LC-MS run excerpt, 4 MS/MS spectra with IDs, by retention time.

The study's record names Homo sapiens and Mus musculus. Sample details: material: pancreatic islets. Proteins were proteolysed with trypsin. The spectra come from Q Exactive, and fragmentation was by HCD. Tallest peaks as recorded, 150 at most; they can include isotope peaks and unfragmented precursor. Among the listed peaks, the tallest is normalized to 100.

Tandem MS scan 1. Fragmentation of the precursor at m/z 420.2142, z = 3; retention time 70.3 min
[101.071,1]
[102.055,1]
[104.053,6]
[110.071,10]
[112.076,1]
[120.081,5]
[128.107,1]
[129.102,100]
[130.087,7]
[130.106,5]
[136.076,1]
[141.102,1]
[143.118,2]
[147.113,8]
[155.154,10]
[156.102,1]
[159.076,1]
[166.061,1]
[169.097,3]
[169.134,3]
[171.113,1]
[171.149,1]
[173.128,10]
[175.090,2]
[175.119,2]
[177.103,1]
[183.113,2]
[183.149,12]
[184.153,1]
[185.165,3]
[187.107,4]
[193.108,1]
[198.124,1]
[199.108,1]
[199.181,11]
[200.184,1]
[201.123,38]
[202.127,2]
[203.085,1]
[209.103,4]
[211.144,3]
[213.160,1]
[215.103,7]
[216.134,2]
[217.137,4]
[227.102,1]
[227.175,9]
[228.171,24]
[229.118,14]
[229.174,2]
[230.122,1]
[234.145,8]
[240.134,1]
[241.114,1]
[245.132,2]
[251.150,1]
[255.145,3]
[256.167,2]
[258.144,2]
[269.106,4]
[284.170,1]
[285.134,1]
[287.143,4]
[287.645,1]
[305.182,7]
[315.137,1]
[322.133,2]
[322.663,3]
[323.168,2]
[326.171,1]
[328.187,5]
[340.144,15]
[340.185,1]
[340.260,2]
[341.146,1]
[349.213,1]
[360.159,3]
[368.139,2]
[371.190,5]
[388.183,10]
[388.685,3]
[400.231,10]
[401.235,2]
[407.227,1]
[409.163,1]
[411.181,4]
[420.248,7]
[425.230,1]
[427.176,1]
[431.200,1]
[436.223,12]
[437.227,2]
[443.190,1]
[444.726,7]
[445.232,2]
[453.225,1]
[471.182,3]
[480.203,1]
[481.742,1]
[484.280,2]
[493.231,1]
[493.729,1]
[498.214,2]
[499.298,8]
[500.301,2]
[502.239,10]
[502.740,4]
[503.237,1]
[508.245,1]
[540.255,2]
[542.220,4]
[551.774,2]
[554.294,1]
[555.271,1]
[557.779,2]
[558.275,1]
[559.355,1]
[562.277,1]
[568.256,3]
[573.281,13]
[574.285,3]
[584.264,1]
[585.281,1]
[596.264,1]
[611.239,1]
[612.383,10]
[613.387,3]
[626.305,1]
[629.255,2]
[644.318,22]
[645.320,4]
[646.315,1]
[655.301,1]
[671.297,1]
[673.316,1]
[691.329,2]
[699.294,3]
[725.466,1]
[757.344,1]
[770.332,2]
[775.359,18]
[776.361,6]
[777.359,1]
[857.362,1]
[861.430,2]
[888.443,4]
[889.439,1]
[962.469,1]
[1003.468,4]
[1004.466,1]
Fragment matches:
immonium M: 104.053
immonium H: 110.071
a1: 129.102
y1-17: 130.087
a1 13C: 130.106
y1: 147.113
int AS: 159.076
int MA-28: 175.090
int VD-28: 187.107
int DL-28: 201.123
int DL-28 13C: 202.127
int MA: 203.085
int AH: 209.103
int VD: 215.103
y2-18: 216.134
int LM-28: 217.137
a2: 228.171
int DL: 229.118
a2 13C: 229.174
int DL 13C: 230.122
y2: 234.145
int HM-28: 241.114
int LM: 245.132
b2: 256.167
int HM: 269.106
y5^2+: 287.143
y5^2+ 13C: 287.645
y3: 305.182
y6^2+: 322.663
y6^2+ 13C: 323.168
int VDL: 328.187
int MAH: 340.144
int MAH 13C: 341.146
int DLM: 360.159
b3: 371.190
y7^2+: 388.183
y7^2+ 13C: 388.685
int AHMA: 411.181
int HMAS: 427.176
int DLMA: 431.200
y4: 436.223
y4 13C: 437.227
y8^2+: 444.726
int LMAH: 453.225
int MAHM: 471.182
b4: 484.280
y9-18^2+: 493.231
y9-18^2+ 13C: 493.729
y9^2+: 502.239
y9^2+ 13C: 502.740
y9^2+ 13C2: 503.237
y10^2+: 551.774
y5-18: 555.271
y5: 573.281
y5 13C: 574.285
y6-18: 626.305
y6: 644.318
y6 13C: 645.320
y7-18: 757.344
y7: 775.359
y7 13C: 776.361
y7 13C2: 777.359
y8: 888.443
y8 13C: 889.439
y9: 1003.468
y9 13C: 1004.466
Match: [Carbamidomethyl]-VVDLMAHMASK
Confidence: 0.90
Mods: carbamidomethylation on the N-terminus
Share of listed intensity explained: 69%
Residues whose order the peaks leave open: none

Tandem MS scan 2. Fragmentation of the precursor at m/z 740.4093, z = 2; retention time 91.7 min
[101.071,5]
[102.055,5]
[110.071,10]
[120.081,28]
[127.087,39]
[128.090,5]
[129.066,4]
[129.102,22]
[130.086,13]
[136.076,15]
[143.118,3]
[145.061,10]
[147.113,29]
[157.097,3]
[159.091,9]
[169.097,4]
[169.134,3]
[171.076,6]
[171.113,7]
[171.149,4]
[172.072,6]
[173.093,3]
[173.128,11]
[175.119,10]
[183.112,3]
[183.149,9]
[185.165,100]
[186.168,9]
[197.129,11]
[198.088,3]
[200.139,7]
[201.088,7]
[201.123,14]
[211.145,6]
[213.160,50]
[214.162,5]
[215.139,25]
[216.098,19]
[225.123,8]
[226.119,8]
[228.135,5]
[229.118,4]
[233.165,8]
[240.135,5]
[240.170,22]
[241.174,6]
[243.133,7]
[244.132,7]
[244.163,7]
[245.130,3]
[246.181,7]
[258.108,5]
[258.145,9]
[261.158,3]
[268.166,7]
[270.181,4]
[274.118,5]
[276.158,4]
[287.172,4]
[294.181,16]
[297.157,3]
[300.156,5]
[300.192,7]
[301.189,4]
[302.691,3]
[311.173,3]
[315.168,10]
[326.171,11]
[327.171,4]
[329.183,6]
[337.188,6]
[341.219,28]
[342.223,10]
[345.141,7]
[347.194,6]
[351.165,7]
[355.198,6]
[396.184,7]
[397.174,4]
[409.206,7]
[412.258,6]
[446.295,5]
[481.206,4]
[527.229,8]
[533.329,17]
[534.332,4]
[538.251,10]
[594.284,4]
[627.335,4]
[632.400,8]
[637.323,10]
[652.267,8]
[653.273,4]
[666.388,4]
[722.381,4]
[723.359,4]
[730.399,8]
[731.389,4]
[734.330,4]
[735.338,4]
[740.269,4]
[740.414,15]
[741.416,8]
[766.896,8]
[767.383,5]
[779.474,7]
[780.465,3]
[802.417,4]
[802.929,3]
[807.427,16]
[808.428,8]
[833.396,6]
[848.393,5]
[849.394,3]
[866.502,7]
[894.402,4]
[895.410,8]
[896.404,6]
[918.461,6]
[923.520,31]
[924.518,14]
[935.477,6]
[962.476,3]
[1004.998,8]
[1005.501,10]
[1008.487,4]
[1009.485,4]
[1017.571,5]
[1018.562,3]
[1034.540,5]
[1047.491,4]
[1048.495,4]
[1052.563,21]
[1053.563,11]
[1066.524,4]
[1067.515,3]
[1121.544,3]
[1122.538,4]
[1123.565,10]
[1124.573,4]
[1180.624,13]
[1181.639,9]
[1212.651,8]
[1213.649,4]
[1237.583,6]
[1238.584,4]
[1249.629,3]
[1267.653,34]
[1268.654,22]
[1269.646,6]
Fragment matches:
immonium E: 102.055
immonium F: 120.081
y1-18: 129.102
y1-17: 130.086
y1: 147.113
a2: 185.165
a2 13C: 186.168
int SGA-18: 198.088
b2: 213.160
b2 13C: 214.162
int SGA: 216.098
int LSG-18: 240.135
y2: 246.181
int GAE: 258.108
int LSG: 258.145
b3: 300.192
int LSGA: 329.183
int SGAE: 345.141
y4: 446.295
y5: 533.329
y5 13C: 534.332
y6: 632.400
y8: 866.502
y9: 923.520
y9 13C: 924.518
y10: 1052.563
y10 13C: 1053.563
b12: 1121.544
b12 13C: 1122.538
y12: 1180.624
y13: 1267.653
y13 13C: 1268.654
y13 13C2: 1269.646
Match: VLSGAEGSFVSSLVK
Confidence: 0.99
Mods: none
Share of listed intensity explained: 39%
Cleavage: one end was not made by the enzyme
Residues whose order the peaks leave open: V1-L2, G4-A5, S8-F9

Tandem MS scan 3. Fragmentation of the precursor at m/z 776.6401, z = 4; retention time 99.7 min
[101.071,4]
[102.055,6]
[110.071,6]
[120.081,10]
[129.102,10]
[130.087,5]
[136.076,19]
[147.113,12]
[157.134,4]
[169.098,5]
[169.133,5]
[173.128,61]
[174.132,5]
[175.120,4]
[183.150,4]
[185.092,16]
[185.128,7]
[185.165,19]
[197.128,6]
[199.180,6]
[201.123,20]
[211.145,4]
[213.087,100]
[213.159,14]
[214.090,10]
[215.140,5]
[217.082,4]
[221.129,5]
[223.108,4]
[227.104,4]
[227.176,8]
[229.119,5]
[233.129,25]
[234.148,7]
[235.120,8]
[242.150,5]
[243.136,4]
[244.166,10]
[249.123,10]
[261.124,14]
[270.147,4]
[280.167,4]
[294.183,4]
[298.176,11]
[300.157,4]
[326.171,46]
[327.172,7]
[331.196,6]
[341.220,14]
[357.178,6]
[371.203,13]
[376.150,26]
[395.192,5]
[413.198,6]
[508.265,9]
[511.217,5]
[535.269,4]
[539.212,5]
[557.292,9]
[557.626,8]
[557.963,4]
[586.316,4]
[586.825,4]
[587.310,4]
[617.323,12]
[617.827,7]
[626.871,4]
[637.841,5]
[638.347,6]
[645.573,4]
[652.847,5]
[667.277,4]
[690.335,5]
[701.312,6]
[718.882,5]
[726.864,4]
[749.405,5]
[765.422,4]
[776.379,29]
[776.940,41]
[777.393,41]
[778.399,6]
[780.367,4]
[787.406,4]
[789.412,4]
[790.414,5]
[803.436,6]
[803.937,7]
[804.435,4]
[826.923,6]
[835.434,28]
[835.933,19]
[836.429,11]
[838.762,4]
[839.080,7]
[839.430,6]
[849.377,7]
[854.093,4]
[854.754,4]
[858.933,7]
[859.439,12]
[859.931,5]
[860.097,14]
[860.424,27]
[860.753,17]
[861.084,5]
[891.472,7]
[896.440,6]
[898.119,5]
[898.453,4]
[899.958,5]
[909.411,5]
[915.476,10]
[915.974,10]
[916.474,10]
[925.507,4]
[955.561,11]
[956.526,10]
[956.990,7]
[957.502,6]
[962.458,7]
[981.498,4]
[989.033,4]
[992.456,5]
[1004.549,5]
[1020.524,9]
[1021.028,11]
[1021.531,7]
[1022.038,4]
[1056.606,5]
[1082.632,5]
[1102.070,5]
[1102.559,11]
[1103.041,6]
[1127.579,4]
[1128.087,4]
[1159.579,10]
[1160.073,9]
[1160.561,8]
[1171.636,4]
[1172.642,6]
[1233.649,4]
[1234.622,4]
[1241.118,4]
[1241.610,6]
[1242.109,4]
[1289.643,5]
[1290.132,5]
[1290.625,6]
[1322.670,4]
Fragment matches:
immonium Q: 101.071
immonium E: 102.055
immonium H: 110.071
y1-18: 129.102
y1-17: 130.087
immonium Y: 136.076
y1: 147.113
a2: 173.128
a2 13C: 174.132
b2: 201.123
y2: 234.148
int GAL: 242.150
b3-18: 280.167
b3: 298.176
int LPD: 326.171
int LPD 13C: 327.172
y3: 371.203
int PYD: 376.150
b4-18: 395.192
b4: 413.198
y4: 508.265
int PYDY: 539.212
y14^3+: 557.292
y14^3+ 13C: 557.626
y14^3+ 13C2: 557.963
int PYDYGA: 667.277
int PDLPYD: 701.312
y6: 749.405
y14-64^2+: 803.436
y14-64^2+ 13C: 803.937
y14-64^2+ 13C2: 804.435
y14-17^2+: 826.923
y14^2+: 835.434
y14^2+ 13C: 835.933
y14^2+ 13C2: 836.429
y22^3+: 860.097
y22^3+ 13C: 860.424
y22^3+ 13C2: 860.753
y22^3+ 13C3: 861.084
y7: 896.440
y15^2+: 899.958
y18^2+: 1020.524
y18^2+ 13C: 1021.028
y18^2+ 13C2: 1021.531
y18^2+ 13C3: 1022.038
y19^2+: 1102.070
y20-64^2+: 1127.579
y20-64^2+ 13C: 1128.087
y20^2+: 1159.579
y20^2+ 13C: 1160.073
y21^2+: 1241.118
y21^2+ 13C: 1241.610
y21^2+ 13C2: 1242.109
y22^2+: 1289.643
y11: 1322.670
Match: SLPDLPYDYGALEPHINAQIM[Oxidation]QLHHSK
Confidence: 0.98
Mods: oxidation on M21
Share of listed intensity explained: 41%
Cleavage: one end was not made by the enzyme
Residues whose order the peaks leave open: S1-L2, G10-L12, P14-I16, N17-I20, Q22-L23

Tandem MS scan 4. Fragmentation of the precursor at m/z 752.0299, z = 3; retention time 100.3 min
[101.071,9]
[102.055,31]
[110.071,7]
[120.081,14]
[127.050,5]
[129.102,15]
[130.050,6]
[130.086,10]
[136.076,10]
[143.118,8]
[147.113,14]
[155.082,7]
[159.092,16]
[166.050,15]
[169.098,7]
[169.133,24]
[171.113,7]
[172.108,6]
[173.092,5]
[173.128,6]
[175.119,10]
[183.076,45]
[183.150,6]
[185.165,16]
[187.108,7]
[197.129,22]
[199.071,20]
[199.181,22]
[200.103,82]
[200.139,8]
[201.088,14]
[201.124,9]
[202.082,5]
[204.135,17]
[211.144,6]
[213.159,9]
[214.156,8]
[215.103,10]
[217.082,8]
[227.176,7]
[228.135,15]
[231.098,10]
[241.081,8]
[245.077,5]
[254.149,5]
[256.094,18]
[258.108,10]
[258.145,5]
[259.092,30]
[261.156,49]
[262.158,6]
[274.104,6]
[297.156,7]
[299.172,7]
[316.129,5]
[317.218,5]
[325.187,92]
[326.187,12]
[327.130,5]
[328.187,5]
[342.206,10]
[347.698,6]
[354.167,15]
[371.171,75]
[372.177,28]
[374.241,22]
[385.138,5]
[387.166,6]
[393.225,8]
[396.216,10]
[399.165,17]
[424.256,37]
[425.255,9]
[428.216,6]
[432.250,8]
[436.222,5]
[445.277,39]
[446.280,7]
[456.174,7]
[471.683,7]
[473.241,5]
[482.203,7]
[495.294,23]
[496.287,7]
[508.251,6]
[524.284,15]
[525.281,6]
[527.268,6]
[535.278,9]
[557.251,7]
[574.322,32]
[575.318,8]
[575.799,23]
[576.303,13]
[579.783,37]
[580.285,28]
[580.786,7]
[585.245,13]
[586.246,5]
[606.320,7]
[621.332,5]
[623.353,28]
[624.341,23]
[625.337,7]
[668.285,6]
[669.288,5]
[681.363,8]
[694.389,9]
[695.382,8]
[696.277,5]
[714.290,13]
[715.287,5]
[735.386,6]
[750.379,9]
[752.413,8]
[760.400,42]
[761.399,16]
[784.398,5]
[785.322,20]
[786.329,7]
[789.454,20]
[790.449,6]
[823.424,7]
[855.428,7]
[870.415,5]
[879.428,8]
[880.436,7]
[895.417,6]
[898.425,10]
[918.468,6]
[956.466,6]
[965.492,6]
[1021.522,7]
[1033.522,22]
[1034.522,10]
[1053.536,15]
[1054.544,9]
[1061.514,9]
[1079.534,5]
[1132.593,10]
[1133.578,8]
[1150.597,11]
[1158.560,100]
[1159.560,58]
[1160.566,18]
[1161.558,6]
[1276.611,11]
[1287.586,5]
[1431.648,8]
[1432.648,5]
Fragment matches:
immonium Q: 101.071
immonium E: 102.055
immonium F: 120.081
y1-18: 129.102
y1-17: 130.086
y1: 147.113
immonium W: 159.092
a2: 172.108
b2-17: 183.076
y2-17: 187.108
b2: 200.103
y2: 204.135
int LGG: 228.135
int EGS-18: 256.094
int AEG: 258.108
y3: 261.156
y3 13C: 262.158
int EGS: 274.104
b3: 297.156
int QVA: 299.172
int QPV: 325.187
y4: 374.241
int WEA: 387.166
int PD[Dehydrated]GF: 399.165
int PVQV: 424.256
int PVQV 13C: 425.255
int QVAE: 428.216
y5: 445.277
y5 13C: 446.280
int PVQVA: 495.294
a5: 496.287
b5: 524.284
y6: 574.322
y11^2+: 579.783
y11^2+ 13C: 580.285
y11^2+ 13C2: 580.786
int PD[Dehydrated]GFW: 585.245
int PD[Dehydrated]GFW 13C: 586.246
b6-17: 606.320
b6: 623.353
b7: 694.389
int PD[Dehydrated]GFWE: 714.290
int PD[Dehydrated]GFWE 13C: 715.287
y7: 760.400
y7 13C: 761.399
b8: 823.424
y10: 1061.514
y11: 1158.560
y11 13C: 1159.560
y11 13C2: 1160.566
y14: 1431.648
y14 13C: 1432.648
Match: AQPVQVAEGSEPD[Dehydrated]GFWEALGGK
Confidence: 0.85
Competing matches: anything else [0.15]
Mods: dehydration on D13
Share of listed intensity explained: 53%
Residues whose order the peaks leave open: A1-Q2, V4-Q5, G9-E11, D13-F15